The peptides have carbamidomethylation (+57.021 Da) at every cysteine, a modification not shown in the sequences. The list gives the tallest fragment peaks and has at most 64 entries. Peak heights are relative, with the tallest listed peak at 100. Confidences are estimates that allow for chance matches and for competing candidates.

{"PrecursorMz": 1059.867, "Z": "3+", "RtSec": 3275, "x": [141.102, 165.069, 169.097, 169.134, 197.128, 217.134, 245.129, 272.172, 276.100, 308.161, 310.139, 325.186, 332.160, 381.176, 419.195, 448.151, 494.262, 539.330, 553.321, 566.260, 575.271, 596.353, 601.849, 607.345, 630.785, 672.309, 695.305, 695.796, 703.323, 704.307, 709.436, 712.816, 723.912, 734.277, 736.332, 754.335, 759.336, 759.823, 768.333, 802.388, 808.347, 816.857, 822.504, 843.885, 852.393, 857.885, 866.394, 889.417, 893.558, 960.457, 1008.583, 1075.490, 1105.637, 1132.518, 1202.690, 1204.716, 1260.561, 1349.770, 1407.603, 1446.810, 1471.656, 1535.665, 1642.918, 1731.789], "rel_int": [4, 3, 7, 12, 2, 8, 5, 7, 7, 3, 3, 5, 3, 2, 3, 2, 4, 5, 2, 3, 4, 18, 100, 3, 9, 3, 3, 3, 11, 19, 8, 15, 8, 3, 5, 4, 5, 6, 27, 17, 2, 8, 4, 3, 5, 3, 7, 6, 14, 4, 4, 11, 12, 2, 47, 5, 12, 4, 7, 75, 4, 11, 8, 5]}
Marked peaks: 272.172: y2 +PR, 539.330: y5 +PGI, 596.353: y6 +G, 709.436: y7 +I, 893.558: y9 +AL, 1008.583: y10 +D, 1105.637: y11 +P, 553.321: y11(2+), 1202.690: y12 +P, 601.849: y12(2+), 1349.770: y13 +F, 1446.810: y14 +P, 723.912: y14(2+), 1642.918: y16 +PV, 169.097: b2 +PA, 332.160: b3 +Y, 419.195: b4 +S, 566.260: b5 +F, 703.323: b6 +H, 802.388: b7 +V, 889.417: b8 +S, 960.457: b9 +A, 1075.490: b10 +D, 1132.518: b11 +G, 1260.561: b12 +Q, 630.785: b12(2+), 1407.603: b13 +M[Oxidation], 704.307: b13(2+), 1535.665: b14 +Q, 768.333: b14(2+), 816.857: b15(2+) +P, 1731.789: b16 +V, 866.394: b16(2+), 695.305: b13-18(2+), 695.796: b13-17(2+), 1471.656: b14-64, 759.336: b14-18(2+), 759.823: b14-17(2+), 808.347: b15-17(2+), 857.885: b16-17(2+), 141.102: a2, 169.134: internal-PV-28, 197.128: internal-PV, 217.134: internal-PF-28, 245.129: internal-PF, 276.100: internal-QM[Oxidation], 310.139: internal-PPD, 325.186: internal-QPV, 381.176: internal-PPDA, 448.151: internal-DGQM[Oxidation], 494.262: internal-PPDAL, 607.345: internal-PPDALI
Assignment: PAYSFHVSADGQM[Oxidation]QPVPFPPDALIGPGIPR (prob. 99%)
Mods: oxidation on M13; Formula: C146H217N37O41S; Backbone bonds with an ion: 24 of 29; Neutral mass: 3176.579 Da; Order taken from the database: P1-A2, A22-L23, P26-I28, P29-R30

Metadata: The sample material stems from Homo sapiens. Proteolytic enzyme: trypsin. Ions fragmented via HCD.